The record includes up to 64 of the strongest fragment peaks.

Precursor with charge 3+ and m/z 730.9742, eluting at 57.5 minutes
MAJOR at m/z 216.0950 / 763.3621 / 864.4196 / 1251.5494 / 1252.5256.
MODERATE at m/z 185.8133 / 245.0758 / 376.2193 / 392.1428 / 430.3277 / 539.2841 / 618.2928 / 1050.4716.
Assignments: 216.0950 b2 | 245.0758 DE internal | 376.2193 y4 | 392.1428 DEF internal | 539.2841 y5 | 763.3621 y7 | 864.4196 y8 | 1050.4716 y10 | 1251.5494 y13
Proposed peptide: TNMDEFAMGGSGETSHYGATK
Conf.: 90%
Modifications: none
Formula: C90H135N25O35S2
Calculated mass: 2189.8994 Da
Intensity explained: 79%
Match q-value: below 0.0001
Precursor neutral mass: 2189.901 Da

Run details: Species in the dataset: Streptococcus pneumoniae TIGR4 and Streptococcus pneumoniae D39. Sample conditions: strain: D39; genotype: wild type; material: cell lysate; extract: size-exclusion fractions 4-5, >10 kDa, SDS-PAGE band. Digestion: trypsin. The mass spectrometer was Q Exactive HF.